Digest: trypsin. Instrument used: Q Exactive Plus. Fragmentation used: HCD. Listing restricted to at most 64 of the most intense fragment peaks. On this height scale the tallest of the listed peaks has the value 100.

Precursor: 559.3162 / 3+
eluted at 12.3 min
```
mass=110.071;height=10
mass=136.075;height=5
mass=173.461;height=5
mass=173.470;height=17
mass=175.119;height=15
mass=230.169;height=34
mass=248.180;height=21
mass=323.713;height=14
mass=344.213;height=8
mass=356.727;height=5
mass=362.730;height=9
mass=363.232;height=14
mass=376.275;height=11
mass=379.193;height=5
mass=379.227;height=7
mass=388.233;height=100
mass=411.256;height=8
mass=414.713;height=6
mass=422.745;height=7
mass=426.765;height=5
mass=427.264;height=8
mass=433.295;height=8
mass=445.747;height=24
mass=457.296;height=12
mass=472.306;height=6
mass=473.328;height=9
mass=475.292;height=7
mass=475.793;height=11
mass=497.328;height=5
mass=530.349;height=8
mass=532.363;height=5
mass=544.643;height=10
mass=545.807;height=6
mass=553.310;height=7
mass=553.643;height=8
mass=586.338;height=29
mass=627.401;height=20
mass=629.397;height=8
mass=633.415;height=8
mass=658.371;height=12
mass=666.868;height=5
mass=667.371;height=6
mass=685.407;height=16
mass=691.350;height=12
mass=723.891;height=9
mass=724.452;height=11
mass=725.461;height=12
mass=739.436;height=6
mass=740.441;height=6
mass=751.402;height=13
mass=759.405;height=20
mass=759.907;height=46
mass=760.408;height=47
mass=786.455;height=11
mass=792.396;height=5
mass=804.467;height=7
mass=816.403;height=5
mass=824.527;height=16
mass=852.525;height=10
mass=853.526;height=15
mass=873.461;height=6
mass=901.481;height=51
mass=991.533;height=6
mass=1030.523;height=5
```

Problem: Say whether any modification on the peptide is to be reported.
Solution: Yep: a TMT 6/10/11-plex tag on the N-terminus, deamidation on N6 and a TMT 6/10/11-plex tag on K9.

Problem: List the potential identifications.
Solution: (tmt)-NIEVTN(deam)ENK(tmt)R
Estimated confidence: 0.98
Other candidates: none found

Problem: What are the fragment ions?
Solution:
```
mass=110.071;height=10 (?)
mass=136.075;height=5 (?)
mass=173.461;height=5 (?)
mass=173.470;height=17 (?)
mass=175.119;height=15 (y1)
mass=230.169;height=34 (whole tag)
mass=248.180;height=21 (?)
mass=323.713;height=14 (y3++)
mass=344.213;height=8 (b1)
mass=356.727;height=5 (?)
mass=362.730;height=9 (?)
mass=363.232;height=14 (?)
mass=376.275;height=11 (?)
mass=379.193;height=5 (?)
mass=379.227;height=7 (y4-H2O++)
mass=388.233;height=100 (y4++)
mass=411.256;height=8 (?)
mass=414.713;height=6 (?)
mass=422.745;height=7 (?)
mass=426.765;height=5 (?)
mass=427.264;height=8 (?)
mass=433.295;height=8 (?)
mass=445.747;height=24 (y5++)
mass=457.296;height=12 (b2)
mass=472.306;height=6 (?)
mass=473.328;height=9 (?)
mass=475.292;height=7 (?)
mass=475.793;height=11 (?)
mass=497.328;height=5 (?)
mass=530.349;height=8 (?)
mass=532.363;height=5 (?)
mass=544.643;height=10 (?)
mass=545.807;height=6 (y7++)
mass=553.310;height=7 (parent-H2O+++)
mass=553.643;height=8 (parent-NH3+++)
mass=586.338;height=29 (b3)
mass=627.401;height=20 (?)
mass=629.397;height=8 (y3-NH3)
mass=633.415;height=8 (?)
mass=658.371;height=12 (?)
mass=666.868;height=5 (y9++)
mass=667.371;height=6 (y9++ isotope)
mass=685.407;height=16 (b4)
mass=691.350;height=12 (?)
mass=723.891;height=9 (?)
mass=724.452;height=11 (?)
mass=725.461;height=12 (?)
mass=739.436;height=6 (?)
mass=740.441;height=6 (?)
mass=751.402;height=13 (?)
mass=759.405;height=20 (?)
mass=759.907;height=46 (?)
mass=760.408;height=47 (?)
mass=786.455;height=11 (b5)
mass=792.396;height=5 (?)
mass=804.467;height=7 (?)
mass=816.403;height=5 (?)
mass=824.527;height=16 (?)
mass=852.525;height=10 (?)
mass=853.526;height=15 (?)
mass=873.461;height=6 (y5-NH3)
mass=901.481;height=51 (b6)
mass=991.533;height=6 (y6)
mass=1030.523;height=5 (b7)
```

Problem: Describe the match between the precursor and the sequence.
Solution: The computed m/z is 559.3175; the error is therefore -2.3 ppm.

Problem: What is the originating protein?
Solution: E3 ubiquitin-protein ligase RSP5 (RSP5, G0S9J5, Chaetomium thermophilum), residues 643 to 652.

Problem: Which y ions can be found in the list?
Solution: y1, y3, y4, y5, y6, y7 and y9.

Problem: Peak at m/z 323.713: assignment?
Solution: The peak at m/z 323.713 is the ion y3++, which here means the last 3 residues (NKR), charge 2+.